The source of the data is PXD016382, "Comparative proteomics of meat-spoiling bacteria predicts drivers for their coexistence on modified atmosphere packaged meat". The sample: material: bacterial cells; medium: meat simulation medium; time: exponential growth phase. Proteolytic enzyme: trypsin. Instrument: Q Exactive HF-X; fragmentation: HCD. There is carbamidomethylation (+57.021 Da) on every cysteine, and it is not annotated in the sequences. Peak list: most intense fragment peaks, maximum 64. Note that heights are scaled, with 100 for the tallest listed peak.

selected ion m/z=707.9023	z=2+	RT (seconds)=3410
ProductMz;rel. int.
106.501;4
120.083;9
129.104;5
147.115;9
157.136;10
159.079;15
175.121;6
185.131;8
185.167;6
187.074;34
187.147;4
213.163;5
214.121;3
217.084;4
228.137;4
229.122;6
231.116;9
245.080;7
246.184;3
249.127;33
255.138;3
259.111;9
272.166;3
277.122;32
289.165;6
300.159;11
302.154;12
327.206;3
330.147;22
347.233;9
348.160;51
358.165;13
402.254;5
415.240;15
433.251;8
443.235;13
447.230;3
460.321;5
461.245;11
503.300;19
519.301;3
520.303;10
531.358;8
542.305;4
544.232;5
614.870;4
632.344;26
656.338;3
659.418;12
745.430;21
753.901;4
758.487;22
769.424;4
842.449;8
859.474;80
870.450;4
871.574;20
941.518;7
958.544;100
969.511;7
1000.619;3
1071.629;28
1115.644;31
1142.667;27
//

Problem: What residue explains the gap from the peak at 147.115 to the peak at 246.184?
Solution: Between the peaks lies a gap of 99.069, matching valine (V), for which the residue mass is 99.068.

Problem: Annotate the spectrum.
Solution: y1 (147.12) | y2 (246.18) | y3 (347.23) | y4 (460.32) | y5 (531.36) | y6 (659.42) | y7 (758.49) | y8 (871.57) | y9 (1000.62) | y10 (1115.64) | y11++ (614.87) | b2 (187.07) | b3 (300.16) | b5 (544.23) | y1-H2O (129.10) | a2 (159.08) | a3 (272.17) | internal LN(deam)E (358.17)

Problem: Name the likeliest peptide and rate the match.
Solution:
* DALN(deam)EIVQALTVK, confident

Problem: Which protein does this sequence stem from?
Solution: Chaperone protein DnaK (dnaK, A0AAW8R8X6, Carnobacterium divergens), residues 560 to 572; number of other genes with the same peptide: 1.